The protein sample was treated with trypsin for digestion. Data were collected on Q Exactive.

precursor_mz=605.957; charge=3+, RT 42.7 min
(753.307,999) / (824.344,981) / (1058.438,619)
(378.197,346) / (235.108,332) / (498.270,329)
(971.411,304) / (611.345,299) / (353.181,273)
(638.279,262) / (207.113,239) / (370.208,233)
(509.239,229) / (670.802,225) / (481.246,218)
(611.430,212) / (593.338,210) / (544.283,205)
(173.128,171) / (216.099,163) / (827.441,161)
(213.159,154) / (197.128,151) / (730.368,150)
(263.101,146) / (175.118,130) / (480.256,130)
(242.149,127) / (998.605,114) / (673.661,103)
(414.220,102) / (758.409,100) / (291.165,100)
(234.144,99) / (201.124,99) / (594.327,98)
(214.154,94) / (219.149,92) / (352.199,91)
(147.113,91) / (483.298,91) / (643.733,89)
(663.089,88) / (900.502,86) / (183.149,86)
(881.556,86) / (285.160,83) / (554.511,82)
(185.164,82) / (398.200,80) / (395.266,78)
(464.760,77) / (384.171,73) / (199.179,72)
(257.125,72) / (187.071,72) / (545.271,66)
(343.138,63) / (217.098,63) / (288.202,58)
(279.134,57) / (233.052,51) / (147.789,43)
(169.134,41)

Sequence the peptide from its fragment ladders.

At charge 3+, a precursor m/z of 605.957 gives a neutral mass of 1814.849 Da.

y ladder from the C-terminus, baseline water + proton = 19.018:
y1 147.113: +128.095 = K
y2 234.144: +87.031 = S
y3 291.165: +57.021 = G
y4 378.197: +87.032 = S
y5 509.239: +131.042 = M
y6 638.279: +129.040 = E
y7 753.307: +115.028 = D
y8 824.344: +71.037 = A
y9 971.411: +147.067 = F
y10 1058.438: +87.027 = S
From the final y ion to the full peptide (MH+): 757.42 = a gap that this step does not resolve

For the b series, read from the N-terminus and start from a proton (1.007):
b2 242.149: +241.142 = a gap consistent with L/I + Q
b3 370.208: +128.059 = Q
b4 498.270: +128.062 = Q
b5 611.345: +113.075 = L/I
b6 758.409: +147.064 = F

Putting the steps together: <gap 241.142>QQLFSFADEMSGSK. This is not a full sequence. L stands for leucine or isoleucine, which have the same mass.

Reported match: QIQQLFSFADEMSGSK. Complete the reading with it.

QI weighs 241.143, for the gap of 241.142.
The whole peptide comes to 1814.851 Da, against 1814.849 measured.

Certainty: confident
Fragment annotation:
147.11 y1
234.14 y2
291.17 y3
378.20 y4
509.24 y5
638.28 y6
753.31 y7
824.34 y8
971.41 y9
1058.44 y10
242.15 b2
370.21 b3
498.27 b4
611.35 b5
758.41 b6
352.20 b3-H2O
353.18 b3-NH3
480.26 b4-H2O
481.25 b4-NH3
593.34 b5-H2O
594.33 b5-NH3
827.44 b7-H2O
214.15 a2
187.07 int AD
207.11 int FS-CO
217.10 int FS-H2O
235.11 int FS
257.13 int QQ